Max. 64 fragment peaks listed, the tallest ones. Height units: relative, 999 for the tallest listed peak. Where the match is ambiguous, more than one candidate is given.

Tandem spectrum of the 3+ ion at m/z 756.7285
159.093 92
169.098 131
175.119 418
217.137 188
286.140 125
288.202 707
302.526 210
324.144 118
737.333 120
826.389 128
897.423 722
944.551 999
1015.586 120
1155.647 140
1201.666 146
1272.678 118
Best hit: HWATATSAAVADAAPAFILDLR, 0.90
Modified residues: none; Monoisotopic mass: 2267.1699 Da; Precursor mass error: -2.7 ppm; Intensity explained: 88%; Stretches of unproven order: H1-W2, A3-A8, D12-A13, P15-D20
Matched peaks:
159.093 92 imm W
169.098 131 internal AP
175.119 418 y(1)
217.137 188 ?
286.140 125 internal VAD
288.202 707 y(2)
302.526 210 ?
324.144 118 b(2)
737.333 120 b(7)-18
826.389 128 b(8)
897.423 722 b(9)
944.551 999 y(8)
1015.586 120 y(9)
1155.647 140 ?
1201.666 146 y(11)
1272.678 118 y(12)

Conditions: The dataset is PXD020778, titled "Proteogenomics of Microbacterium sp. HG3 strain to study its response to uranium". Species of origin: Microbacterium sp. The protease used was trypsin. The mass spectrometer was Q Exactive HF.